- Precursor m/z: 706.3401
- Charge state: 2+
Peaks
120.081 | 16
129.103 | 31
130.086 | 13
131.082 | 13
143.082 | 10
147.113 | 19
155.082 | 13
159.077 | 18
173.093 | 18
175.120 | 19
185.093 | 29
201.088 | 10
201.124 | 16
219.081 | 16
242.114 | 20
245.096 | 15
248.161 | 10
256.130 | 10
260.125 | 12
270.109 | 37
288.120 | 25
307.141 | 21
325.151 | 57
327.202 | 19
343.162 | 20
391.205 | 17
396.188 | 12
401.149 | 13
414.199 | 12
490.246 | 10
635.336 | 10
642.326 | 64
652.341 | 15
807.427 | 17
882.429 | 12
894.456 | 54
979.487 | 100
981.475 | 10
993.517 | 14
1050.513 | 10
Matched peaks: 147.11 is y1 +K, 248.16 is y2 +T, 635.34 is y6, 807.43 is y8 +TA, 894.46 is y9 +S, 993.52 is y10 +V, 201.09 is b2 +EA, 288.12 is b3 +S, 129.10 is y1-H2O, 130.09 is y1-NH3, 270.11 is b3-H2O, 401.15 is b4-H2O, 173.09 is a2, 260.13 is a3
Rank 1: EASMVSTASSNVTK
Estimated probability: 0.99
Alternatives: nothing close
Modified residues: none | Molecular formula: C56H98N16O24S | Calculated mass: 1410.6661 Da | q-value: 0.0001 | From protein: Calcium/calmodulin-dependent protein kinase type I (camk-2, Q7RVS8) | Organism: Neurospora crassa | Observed mass: 1410.666 Da

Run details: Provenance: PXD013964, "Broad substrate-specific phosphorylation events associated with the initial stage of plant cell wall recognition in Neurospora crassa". Sample: Neurospora crassa. Experimental condition: strain: FGSC 2489; genotype: wild type; medium: Vogel's salts, pre-grown on 2% sucrose; treatment: D-xylose; dose: 2 mM; time: 2 minute. Peptides were produced with trypsin as the protease. Data were collected on Q Exactive.